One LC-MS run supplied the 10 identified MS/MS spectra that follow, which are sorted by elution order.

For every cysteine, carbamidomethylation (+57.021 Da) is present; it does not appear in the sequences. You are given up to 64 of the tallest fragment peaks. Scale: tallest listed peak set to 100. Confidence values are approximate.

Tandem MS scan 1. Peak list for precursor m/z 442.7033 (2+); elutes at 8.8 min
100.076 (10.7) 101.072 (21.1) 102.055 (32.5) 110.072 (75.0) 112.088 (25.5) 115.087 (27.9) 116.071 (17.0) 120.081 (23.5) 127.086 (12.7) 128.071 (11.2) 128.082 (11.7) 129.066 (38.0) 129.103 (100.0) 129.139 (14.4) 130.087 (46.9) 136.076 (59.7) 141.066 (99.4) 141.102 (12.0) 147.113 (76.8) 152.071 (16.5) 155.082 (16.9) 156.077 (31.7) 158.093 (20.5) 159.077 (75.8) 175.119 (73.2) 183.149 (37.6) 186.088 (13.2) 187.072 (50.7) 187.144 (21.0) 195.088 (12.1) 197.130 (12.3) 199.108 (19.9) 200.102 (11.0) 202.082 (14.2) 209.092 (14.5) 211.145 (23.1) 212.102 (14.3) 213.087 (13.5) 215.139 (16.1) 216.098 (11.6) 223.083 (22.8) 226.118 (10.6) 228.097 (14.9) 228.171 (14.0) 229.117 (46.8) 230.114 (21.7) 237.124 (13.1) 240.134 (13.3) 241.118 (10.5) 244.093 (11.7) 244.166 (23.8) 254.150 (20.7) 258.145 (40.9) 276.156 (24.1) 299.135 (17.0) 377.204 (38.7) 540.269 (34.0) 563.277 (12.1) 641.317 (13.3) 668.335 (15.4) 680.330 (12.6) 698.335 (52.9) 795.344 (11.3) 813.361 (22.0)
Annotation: 129.10 is y1-H2O, 147.11 is y1, 159.08 is a2, 136.08 is immonium Y, 698.34 is y6, 187.07 is b2, 130.09 is y1-NH3, 258.15 is y2-H2O, 377.20 is y3, 540.27 is y4, 102.06 is immonium E, 276.16 is y2, 813.36 is y7, 641.32 is y5, 680.33 is y6-H2O, 244.09 is b3, 216.10 is a3, 795.34 is y7-H2O
Proposed peptide: ADGTYTEK
Reliability: almost certain
Modifications: none
Molecular formula: C37H57N9O16
Calculated monoisotopic mass: 883.3923 Da
Precursor mass error: -0.3 ppm
Residues whose order the peaks leave open: none

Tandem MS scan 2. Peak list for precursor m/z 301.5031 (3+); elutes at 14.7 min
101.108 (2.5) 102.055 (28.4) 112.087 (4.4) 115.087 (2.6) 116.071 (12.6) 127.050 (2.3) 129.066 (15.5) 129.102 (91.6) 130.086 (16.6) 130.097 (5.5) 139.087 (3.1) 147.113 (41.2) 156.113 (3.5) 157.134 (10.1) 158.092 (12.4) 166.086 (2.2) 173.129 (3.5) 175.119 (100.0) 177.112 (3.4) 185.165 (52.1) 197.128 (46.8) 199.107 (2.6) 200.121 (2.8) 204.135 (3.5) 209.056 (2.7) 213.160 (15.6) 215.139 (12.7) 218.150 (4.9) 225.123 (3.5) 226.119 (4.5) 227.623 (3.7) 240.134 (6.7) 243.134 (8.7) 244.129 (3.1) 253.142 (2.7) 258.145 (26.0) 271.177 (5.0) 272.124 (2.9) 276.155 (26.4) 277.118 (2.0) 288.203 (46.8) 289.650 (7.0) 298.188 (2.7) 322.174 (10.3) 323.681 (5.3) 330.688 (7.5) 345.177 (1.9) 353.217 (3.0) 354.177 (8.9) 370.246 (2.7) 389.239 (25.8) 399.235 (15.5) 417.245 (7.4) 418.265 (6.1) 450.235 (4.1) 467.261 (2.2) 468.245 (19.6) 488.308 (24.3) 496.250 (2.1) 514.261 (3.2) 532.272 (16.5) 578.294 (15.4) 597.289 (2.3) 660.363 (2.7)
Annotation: 175.12 is y1, 288.20 is y2, 102.06 is a1, 468.25 is b4-H2O, 532.27 is y4, 399.24 is y3-H2O, 215.14 is a2, 158.09 is y1-NH3, 322.17 is y5-NH3(2+), 243.13 is b2, 330.69 is y5(2+), 417.25 is y3, 271.18 is y2-NH3, 112.09 is immonium R-NH3, 225.12 is b2-H2O, 177.11 is b3-H2O(2+), 514.26 is y4-H2O, 353.22 is b3-H2O, 200.12 is y3-H2O(2+), 660.36 is y5, 101.11 is immonium K, 597.29 is b5-H2O
Proposed peptide: EIKDELR
Reliability: almost certain
Modifications: none
Molecular formula: C38H67N11O14
Calculated monoisotopic mass: 901.4869 Da
Precursor mass error: +0.6 ppm
Residues whose order the peaks leave open: E1-I2

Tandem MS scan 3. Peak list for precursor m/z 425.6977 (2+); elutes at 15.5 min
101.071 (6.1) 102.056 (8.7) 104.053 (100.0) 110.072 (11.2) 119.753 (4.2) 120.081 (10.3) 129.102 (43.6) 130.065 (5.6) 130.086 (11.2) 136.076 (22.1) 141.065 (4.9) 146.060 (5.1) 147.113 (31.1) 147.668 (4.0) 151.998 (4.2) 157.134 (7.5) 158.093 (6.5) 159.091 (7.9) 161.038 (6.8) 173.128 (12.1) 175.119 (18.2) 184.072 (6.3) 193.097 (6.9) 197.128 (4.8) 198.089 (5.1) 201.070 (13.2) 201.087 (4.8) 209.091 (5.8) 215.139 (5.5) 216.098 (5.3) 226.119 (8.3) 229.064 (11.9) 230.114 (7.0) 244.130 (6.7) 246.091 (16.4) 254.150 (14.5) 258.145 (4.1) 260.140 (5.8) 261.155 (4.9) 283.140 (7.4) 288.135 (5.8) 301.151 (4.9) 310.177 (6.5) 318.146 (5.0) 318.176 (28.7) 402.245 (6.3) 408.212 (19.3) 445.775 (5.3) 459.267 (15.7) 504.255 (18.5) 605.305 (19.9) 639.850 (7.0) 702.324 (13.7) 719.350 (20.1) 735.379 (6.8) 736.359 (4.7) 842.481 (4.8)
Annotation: 104.05 is immonium M, 129.10 is y1-H2O, 147.11 is y1, 318.18 is y3, 719.35 is y6, 605.31 is y5, 504.26 is y4, 246.09 is b2, 702.32 is y6-NH3, 229.06 is b2-NH3, 130.09 is y1-NH3, 159.09 is immonium W, 244.13 is y2-NH3, 288.14 is int. TW, 260.14 is int. TW-CO, 216.10 is int. NT, 198.09 is int. NT-H2O, 261.16 is y2, 301.15 is y3-NH3
Proposed peptide: MNTWGNK
Reliability: almost certain
Modifications: none
Molecular formula: C36H55N11O11S
Calculated monoisotopic mass: 849.3803 Da
Precursor mass error: +0.6 ppm
Residues whose order the peaks leave open: none

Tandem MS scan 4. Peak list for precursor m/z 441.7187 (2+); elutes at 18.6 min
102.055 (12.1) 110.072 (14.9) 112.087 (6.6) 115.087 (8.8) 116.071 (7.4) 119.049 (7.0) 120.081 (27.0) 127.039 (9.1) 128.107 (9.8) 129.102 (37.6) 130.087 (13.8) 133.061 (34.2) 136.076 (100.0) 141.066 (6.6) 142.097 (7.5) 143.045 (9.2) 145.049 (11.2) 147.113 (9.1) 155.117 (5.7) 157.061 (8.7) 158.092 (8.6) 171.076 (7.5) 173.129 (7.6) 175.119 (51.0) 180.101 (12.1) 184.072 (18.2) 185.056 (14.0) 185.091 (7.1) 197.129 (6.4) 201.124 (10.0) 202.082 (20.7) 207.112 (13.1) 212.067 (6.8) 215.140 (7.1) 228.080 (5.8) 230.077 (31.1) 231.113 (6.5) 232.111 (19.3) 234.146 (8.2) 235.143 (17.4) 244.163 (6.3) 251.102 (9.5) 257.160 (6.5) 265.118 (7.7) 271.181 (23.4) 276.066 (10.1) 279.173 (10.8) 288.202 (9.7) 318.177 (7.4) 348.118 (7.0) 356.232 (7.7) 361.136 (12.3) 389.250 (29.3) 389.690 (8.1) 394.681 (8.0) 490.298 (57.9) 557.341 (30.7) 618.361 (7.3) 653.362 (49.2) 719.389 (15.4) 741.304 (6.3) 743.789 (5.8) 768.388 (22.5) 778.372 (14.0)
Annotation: 136.08 is immonium Y, 490.30 is y4, 175.12 is y1, 653.36 is y5, 230.08 is b2, 389.25 is y3, 768.39 is y6, 202.08 is a2, 288.20 is y2, 158.09 is y1-NH3, 265.12 is int. YT, 318.18 is y5-H2O(2+), 215.14 is int. TL, 212.07 is b2-H2O, 112.09 is immonium R-NH3, 197.13 is int. TL-H2O
Proposed peptide: NDYTTLR
Reliability: almost certain
Modifications: none
Molecular formula: C37H59N11O14
Calculated monoisotopic mass: 881.4243 Da
Precursor mass error: -1.6 ppm
Residues whose order the peaks leave open: none

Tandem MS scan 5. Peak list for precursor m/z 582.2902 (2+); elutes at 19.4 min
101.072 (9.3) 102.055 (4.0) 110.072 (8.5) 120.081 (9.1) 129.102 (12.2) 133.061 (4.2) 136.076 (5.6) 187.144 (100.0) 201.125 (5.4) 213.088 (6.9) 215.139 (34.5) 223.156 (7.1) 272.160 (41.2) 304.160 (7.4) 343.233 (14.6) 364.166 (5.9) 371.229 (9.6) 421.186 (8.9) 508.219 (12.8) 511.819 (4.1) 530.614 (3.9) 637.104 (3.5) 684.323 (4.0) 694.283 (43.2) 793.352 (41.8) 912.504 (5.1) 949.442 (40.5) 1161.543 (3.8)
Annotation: 187.14 is a2, 694.28 is y7, 793.35 is y8, 272.16 is b3, 949.44 is y10, 215.14 is b2, 343.23 is a4, 508.22 is y5, 129.10 is y1-H2O, 371.23 is b4, 421.19 is y4, 364.17 is y3, 102.06 is immonium E
Proposed peptide: TLGVVGESGCGK
Reliability: almost certain
Modifications: only the fixed ones
Molecular formula: C47H82N14O18S
Calculated monoisotopic mass: 1162.5652 Da
Precursor mass error: +0.5 ppm
Residues whose order the peaks leave open: T1-L2, G6-E7, C10-K12

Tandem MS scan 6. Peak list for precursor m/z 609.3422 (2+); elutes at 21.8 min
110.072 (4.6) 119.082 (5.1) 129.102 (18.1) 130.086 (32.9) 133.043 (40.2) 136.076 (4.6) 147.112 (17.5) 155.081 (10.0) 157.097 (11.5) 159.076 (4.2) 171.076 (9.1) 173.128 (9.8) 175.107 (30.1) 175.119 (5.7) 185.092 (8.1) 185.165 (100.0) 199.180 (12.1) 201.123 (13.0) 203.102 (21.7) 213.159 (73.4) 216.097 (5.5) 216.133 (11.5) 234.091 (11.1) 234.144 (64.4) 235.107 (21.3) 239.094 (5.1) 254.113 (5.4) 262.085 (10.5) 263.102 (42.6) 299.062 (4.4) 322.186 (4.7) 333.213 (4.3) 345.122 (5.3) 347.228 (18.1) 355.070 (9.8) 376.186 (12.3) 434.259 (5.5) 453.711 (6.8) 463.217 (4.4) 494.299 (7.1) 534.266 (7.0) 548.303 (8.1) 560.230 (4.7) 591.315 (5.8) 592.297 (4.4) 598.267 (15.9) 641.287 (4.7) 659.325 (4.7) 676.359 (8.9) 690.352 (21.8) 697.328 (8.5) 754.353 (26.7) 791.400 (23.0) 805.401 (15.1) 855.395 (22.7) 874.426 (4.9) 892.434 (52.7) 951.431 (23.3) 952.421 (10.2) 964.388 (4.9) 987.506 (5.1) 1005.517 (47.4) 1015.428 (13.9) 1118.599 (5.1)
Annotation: 185.17 is a2, 213.16 is b2, 234.14 is y2, 892.43 is y8, 1005.52 is y9, 130.09 is y1-NH3, 129.10 is y1-H2O, 147.11 is y1, 805.40 is y7, 201.12 is int. LS, 216.13 is y2-H2O, 173.13 is int. LS-CO, 676.36 is y6, 548.30 is y5, 216.10 is int. NT, 434.26 is y4, 987.51 is y9-H2O, 1118.60 is y10, 874.43 is y8-H2O, 333.21 is y3
Proposed peptide: VLLSEQNTVSK
Reliability: almost certain
Modifications: none
Molecular formula: C52H92N14O19
Calculated monoisotopic mass: 1216.6663 Da
Precursor mass error: +2.9 ppm
Residues whose order the peaks leave open: none

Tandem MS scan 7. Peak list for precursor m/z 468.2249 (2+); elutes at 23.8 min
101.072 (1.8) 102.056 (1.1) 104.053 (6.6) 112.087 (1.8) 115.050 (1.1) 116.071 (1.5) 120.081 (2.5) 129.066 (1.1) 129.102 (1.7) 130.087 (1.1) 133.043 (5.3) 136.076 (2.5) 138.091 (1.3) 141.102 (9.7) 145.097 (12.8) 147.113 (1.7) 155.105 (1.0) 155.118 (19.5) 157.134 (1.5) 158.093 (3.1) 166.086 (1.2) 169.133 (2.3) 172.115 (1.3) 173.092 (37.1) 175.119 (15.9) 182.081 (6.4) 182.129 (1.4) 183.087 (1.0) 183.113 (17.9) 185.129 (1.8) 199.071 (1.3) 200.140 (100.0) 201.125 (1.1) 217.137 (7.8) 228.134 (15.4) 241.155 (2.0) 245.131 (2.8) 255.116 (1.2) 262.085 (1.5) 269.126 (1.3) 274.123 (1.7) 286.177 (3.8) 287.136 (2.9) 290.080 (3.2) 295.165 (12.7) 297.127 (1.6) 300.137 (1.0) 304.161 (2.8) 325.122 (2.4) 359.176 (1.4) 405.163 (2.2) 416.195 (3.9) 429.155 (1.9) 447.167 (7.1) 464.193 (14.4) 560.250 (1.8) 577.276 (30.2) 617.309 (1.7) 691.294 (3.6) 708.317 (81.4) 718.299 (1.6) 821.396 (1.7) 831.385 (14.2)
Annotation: 200.14 is a2, 708.32 is y5, 577.28 is y4, 175.12 is y1, 228.13 is b2, 464.19 is y3, 217.14 is int. IM-CO, 447.17 is y3-NH3, 104.05 is immonium M, 133.04 is immonium C(cam), 691.29 is y5-NH3, 290.08 is int. CE, 158.09 is y1-NH3, 287.14 is y2-NH3, 304.16 is y2, 245.13 is int. IM, 405.16 is int. MLC, 112.09 is immonium R-NH3, 560.25 is y4-NH3, 821.40 is y6, 274.12 is int. LC, 262.09 is int. CE-CO, 359.18 is b3, 102.06 is immonium E
Proposed peptide: NIMLCER
Reliability: almost certain
Modifications: only the fixed ones
Molecular formula: C37H66N12O12S2
Calculated monoisotopic mass: 934.4365 Da
Precursor mass error: -1.3 ppm
Residues whose order the peaks leave open: none

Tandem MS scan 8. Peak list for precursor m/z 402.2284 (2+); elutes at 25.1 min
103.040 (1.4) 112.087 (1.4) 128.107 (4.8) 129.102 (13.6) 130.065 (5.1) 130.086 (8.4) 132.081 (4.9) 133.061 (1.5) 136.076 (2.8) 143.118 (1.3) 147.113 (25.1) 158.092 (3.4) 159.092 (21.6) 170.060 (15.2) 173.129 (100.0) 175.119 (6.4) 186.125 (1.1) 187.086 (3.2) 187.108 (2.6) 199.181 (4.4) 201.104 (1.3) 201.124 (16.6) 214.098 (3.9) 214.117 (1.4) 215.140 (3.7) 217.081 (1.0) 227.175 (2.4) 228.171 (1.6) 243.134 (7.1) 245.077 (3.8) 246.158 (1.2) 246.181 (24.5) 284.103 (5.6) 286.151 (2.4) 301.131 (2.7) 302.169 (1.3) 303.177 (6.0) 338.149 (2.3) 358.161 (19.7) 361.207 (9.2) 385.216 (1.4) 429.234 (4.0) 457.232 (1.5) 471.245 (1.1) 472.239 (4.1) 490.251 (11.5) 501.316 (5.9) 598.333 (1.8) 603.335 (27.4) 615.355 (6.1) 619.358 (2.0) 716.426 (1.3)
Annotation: 173.13 is a2, 603.34 is y5, 147.11 is y1, 246.18 is y2, 358.16 is int. IED, 201.12 is b2, 129.10 is y1-H2O, 490.25 is y4, 361.21 is y3, 130.09 is y1-NH3, 243.13 is int. IE, 199.18 is int. LI-CO, 472.24 is y4-H2O, 245.08 is int. ED, 215.14 is int. IE-CO, 227.18 is int. LI, 228.17 is y2-H2O, 457.23 is int. IEDV, 302.17 is y5(2+), 716.43 is y6, 471.25 is int. LIED, 217.08 is int. ED-CO
Proposed peptide: SLIEDVK
Reliability: almost certain
Modifications: none
Molecular formula: C35H62N8O13
Calculated monoisotopic mass: 802.4436 Da
Precursor mass error: -1.7 ppm
Residues whose order the peaks leave open: none

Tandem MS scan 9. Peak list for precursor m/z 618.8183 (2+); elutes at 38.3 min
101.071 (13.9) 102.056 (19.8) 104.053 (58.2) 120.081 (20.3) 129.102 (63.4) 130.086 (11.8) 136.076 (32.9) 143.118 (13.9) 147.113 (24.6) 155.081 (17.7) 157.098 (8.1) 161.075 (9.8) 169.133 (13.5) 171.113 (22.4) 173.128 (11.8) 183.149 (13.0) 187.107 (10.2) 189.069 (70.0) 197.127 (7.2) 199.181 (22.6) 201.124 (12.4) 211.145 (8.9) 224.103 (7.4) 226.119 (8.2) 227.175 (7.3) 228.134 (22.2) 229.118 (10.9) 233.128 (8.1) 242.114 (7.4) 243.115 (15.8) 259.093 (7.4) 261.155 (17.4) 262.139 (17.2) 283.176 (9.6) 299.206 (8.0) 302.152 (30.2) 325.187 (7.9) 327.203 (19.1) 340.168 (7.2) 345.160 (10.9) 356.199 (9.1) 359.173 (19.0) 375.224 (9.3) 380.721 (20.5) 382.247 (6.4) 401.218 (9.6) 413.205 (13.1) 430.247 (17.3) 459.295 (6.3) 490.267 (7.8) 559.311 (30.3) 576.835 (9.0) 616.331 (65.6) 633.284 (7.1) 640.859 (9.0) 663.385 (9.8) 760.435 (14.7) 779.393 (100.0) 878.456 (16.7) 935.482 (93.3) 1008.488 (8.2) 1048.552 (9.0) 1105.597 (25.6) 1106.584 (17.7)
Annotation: 779.39 is y7, 935.48 is y9, 189.07 is b2, 616.33 is y6, 129.10 is y1-H2O, 104.05 is immonium M, 136.08 is immonium Y, 559.31 is y5, 302.15 is b3, 1105.60 is y11, 147.11 is y1, 171.11 is int. GI, 228.13 is int. GIG, 327.20 is int. GIGV, 359.17 is b4, 155.08 is int. GP, 262.14 is y2, 878.46 is y8, 143.12 is int. GI-CO, 413.21 is int. PSLD, 201.12 is int. SL, 173.13 is int. SL-CO, 130.09 is y1-NH3, 229.12 is int. LD, 161.08 is a2, 375.22 is y3, 1048.55 is y10, 157.10 is int. GV, 224.10 is int. GPS-H2O, 242.11 is int. GPS
Proposed peptide: MGIGVYGPSLDK
Reliability: almost certain
Modifications: none
Molecular formula: C55H89N13O17S
Calculated monoisotopic mass: 1235.6220 Da
Precursor mass error: +0.0 ppm
Residues whose order the peaks leave open: P8-S9

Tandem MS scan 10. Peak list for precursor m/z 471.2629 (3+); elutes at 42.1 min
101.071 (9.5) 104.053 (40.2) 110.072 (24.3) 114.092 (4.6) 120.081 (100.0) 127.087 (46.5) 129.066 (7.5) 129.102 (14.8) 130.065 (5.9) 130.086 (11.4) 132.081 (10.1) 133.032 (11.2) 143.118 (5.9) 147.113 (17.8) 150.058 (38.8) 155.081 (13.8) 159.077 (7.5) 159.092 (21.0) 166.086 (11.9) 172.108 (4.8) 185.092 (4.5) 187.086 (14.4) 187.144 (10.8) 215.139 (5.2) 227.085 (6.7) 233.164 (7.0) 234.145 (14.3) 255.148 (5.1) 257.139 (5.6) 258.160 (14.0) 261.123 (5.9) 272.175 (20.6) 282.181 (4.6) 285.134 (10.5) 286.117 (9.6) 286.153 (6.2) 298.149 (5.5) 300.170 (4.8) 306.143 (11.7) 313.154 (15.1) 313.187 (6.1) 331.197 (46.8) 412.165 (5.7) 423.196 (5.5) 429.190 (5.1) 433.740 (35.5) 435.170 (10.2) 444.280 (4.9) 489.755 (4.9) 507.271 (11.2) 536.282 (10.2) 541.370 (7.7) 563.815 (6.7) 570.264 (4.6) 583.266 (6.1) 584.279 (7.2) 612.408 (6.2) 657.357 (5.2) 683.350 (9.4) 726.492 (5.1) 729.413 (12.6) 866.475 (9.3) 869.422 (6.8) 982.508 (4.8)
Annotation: 120.08 is immonium F, 331.20 is y3, 433.74 is y8(2+), 110.07 is immonium H, 159.09 is immonium W, 272.18 is y5(2+), 147.11 is y1, 129.10 is y1-H2O, 234.15 is y2, 258.16 is a2, 729.41 is y7, 130.09 is y1-NH3, 507.27 is y9(2+), 285.13 is int. FH, 866.48 is y8, 869.42 is b7, 563.82 is y10(2+), 286.15 is b2, 313.19 is y3-H2O, 257.14 is int. FH-CO, 423.20 is int. HGEV, 444.28 is y4, 300.17 is int. WI, 185.09 is int. PS
Proposed peptide: VWIFHGEVLPSK
Reliability: almost certain
Modifications: none
Molecular formula: C69H102N16O16
Calculated monoisotopic mass: 1410.7660 Da
Precursor mass error: +0.6 ppm
Residues whose order the peaks leave open: V1-W2, G6-E7

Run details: Cleaved with trypsin. Spectra were acquired by HCD fragmentation; the instrument was Q Exactive HF.